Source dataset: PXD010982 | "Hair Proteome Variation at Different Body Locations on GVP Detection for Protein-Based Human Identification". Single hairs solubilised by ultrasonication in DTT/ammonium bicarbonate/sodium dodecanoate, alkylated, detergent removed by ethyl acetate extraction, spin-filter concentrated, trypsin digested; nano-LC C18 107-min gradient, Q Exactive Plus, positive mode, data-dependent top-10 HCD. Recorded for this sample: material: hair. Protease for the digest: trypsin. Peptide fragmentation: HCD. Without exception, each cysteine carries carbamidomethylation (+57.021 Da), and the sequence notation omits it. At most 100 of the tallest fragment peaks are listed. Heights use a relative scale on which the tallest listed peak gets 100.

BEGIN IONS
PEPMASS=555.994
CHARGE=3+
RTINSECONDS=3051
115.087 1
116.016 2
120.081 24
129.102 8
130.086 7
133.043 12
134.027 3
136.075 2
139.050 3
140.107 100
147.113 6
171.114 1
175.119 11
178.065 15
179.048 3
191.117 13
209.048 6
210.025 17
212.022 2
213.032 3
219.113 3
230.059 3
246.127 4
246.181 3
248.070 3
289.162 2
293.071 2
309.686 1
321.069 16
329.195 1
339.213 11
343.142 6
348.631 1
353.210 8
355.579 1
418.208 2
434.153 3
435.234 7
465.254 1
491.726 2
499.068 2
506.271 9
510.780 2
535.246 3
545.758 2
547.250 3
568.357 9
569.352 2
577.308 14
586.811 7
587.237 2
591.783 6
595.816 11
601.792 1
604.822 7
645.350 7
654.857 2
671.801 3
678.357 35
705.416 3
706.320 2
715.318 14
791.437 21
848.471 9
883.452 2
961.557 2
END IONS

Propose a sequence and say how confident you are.
RVLQAHISDTSVIVK (confidence 99%)

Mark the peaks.
147.113 is y1 | 246.181 is y2 | 848.471 is y8 | 961.557 is y9 | 568.357 is b5 | 705.416 is b6 | 353.210 is b6++ | 510.780 is b9++ | 604.822 is b11++ | 129.102 is y1-H2O | 130.086 is y1-NH3 | 120.081 is b2-NH3++ | 595.816 is b11-H2O++ | 645.350 is b12-H2O++